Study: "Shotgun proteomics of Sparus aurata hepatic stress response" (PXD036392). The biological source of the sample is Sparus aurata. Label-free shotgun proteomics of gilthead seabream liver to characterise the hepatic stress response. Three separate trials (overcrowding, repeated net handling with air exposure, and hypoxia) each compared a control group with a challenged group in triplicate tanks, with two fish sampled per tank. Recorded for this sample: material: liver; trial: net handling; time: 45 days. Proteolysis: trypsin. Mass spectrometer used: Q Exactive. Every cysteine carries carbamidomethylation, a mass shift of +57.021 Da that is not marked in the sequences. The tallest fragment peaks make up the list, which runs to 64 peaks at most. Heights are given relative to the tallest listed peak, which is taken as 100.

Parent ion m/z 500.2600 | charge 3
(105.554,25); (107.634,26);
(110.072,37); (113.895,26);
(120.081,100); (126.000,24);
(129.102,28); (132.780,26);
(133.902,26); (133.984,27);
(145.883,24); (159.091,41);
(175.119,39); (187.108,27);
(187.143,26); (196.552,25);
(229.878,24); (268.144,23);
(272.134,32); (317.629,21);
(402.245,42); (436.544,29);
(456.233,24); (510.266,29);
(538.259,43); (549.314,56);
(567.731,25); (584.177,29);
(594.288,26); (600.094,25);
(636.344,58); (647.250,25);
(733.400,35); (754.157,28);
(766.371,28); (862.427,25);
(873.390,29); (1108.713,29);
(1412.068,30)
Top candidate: TADHLIDPSFINR (0.99)
Formula: C66H103N19O21 | Calculated monoisotopic mass: 1497.7576 Da | Precursor error: +0.4 ppm | Intensity explained: 40% | Backbone bonds with an ion: 6 of 12 | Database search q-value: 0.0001 | From protein: Glutathione hydrolase (ggt5b, A0A671WTL3) | Position in protein: 345-357 | Measured neutral mass: 1497.758 Da | Order not fixed by the main ion series: T1-L5, I6-D7, I11-N12
Fragment annotation:
(105.554,25) = unknown; (107.634,26) = unknown;
(110.072,37) = Imm-H; (113.895,26) = unknown;
(120.081,100) = Imm-F; (126.000,24) = unknown;
(129.102,28) = unknown; (132.780,26) = unknown;
(133.902,26) = unknown; (133.984,27) = unknown;
(145.883,24) = unknown; (159.091,41) = unknown;
(175.119,39) = y1; (187.108,27) = unknown;
(187.143,26) = unknown; (196.552,25) = unknown;
(229.878,24) = unknown; (268.144,23) = unknown;
(272.134,32) = y2-NH3; (317.629,21) = unknown;
(402.245,42) = y3; (436.544,29) = unknown;
(456.233,24) = unknown; (510.266,29) = a5;
(538.259,43) = b5; (549.314,56) = y4;
(567.731,25) = unknown; (584.177,29) = unknown;
(594.288,26) = unknown; (600.094,25) = unknown;
(636.344,58) = y5; (647.250,25) = unknown;
(733.400,35) = y6; (754.157,28) = unknown;
(766.371,28) = b7; (862.427,25) = unknown;
(873.390,29) = unknown; (1108.713,29) = unknown;
(1412.068,30) = unknown